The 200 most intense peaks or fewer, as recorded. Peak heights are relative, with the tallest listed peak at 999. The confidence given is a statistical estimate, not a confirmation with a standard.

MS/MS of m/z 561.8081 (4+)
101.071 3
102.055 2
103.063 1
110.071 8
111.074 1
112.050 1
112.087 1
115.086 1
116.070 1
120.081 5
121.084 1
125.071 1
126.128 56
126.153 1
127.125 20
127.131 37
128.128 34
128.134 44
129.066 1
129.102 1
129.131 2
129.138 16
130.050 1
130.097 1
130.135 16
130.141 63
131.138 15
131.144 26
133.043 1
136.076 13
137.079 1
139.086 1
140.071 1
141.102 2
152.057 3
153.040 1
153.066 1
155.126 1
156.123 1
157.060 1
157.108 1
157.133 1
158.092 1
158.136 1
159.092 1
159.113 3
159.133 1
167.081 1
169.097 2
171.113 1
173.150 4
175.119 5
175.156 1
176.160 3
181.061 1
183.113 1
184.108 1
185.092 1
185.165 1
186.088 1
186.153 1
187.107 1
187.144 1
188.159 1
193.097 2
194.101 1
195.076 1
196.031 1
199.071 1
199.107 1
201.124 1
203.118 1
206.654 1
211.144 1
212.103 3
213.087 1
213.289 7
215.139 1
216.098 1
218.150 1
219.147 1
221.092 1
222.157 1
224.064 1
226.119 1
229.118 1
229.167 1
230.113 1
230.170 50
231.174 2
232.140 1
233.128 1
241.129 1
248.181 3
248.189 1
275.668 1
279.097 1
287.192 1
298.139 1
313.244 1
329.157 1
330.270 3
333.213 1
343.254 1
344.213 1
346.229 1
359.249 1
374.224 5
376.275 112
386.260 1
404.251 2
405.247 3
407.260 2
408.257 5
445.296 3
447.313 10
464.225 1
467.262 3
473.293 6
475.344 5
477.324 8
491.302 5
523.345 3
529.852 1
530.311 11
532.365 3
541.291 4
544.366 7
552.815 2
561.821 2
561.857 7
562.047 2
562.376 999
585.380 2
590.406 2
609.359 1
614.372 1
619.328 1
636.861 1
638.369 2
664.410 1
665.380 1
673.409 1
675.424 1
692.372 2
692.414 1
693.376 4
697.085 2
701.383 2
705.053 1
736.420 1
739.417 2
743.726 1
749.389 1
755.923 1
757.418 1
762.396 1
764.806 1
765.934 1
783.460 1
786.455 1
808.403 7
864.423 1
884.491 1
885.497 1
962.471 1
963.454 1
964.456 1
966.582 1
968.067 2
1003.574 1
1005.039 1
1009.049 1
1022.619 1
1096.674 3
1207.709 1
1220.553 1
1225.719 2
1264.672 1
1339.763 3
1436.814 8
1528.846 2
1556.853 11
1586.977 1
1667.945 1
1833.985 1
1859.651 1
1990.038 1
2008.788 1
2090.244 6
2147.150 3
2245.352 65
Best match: [+229.1629]-GSVGYDPNEK[+229.1629]TFDK[+229.1629]
Certainty: high
Alternative assignments: none in contention
Monoisotopic mass: 2243.2042 Da; Bond coverage: 13 of 13; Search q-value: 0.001; Protein's organism: Homo sapiens; Neutral mass: 2243.203 Da; Residues the ladder does not order: none
Fragment annotation: 376.275 -> y1 | 491.302 -> y2 | 638.369 -> y3 | 739.417 -> y4 | 1096.674 -> y5 | 1225.719 -> y6 | 1339.763 -> y7 | 1436.814 -> y8 | 287.192 -> b1 | 374.224 -> b2 | 473.293 -> b3 | 530.311 -> b4 | 693.376 -> b5 | 808.403 -> b6 | 359.249 -> y1-NH3 | 1207.709 -> y6-H2O | 346.229 -> a2 | 445.296 -> a3 | 665.380 -> a5 | 159.113 -> int(SV-CO) | 169.097 -> int(SV-H2O) | 184.108 -> int(PN-CO) | 185.092 -> int(DP-CO) | 187.107 -> int(SV) | 193.097 -> int(GY-CO) | 212.103 -> int(PN) | 213.087 -> int(DP) | 221.092 -> int(GY) | 279.097 -> int(YD) | 102.055 -> immonium E | 120.081 -> immonium F | 136.076 -> immonium Y | 230.170 -> intact tag | 126.128 -> reporter | 127.125 -> reporter | 127.131 -> reporter | 128.128 -> reporter | 128.134 -> reporter | 129.131 -> reporter | 129.138 -> reporter | 130.135 -> reporter | 130.141 -> reporter | 131.138 -> reporter | 131.144 -> reporter | 121.084 -> immonium F 13C | 137.079 -> immonium Y 13C | 194.101 -> int(GY-CO) 13C | 231.174 -> intact tag 13C

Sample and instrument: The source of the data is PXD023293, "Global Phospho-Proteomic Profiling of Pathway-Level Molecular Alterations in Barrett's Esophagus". The sample comes from Homo sapiens. Conditions of this sample: material: esophageal biopsy; multiplexed: Barrett's esophagus, paired adjacent normal and non-Barrett's control biopsies. Proteolytic enzyme: trypsin. The instrument in this experiment was Q Exactive HF-X. Processing: isotope clusters collapsed and converted to charge 1; other peaks left as measured.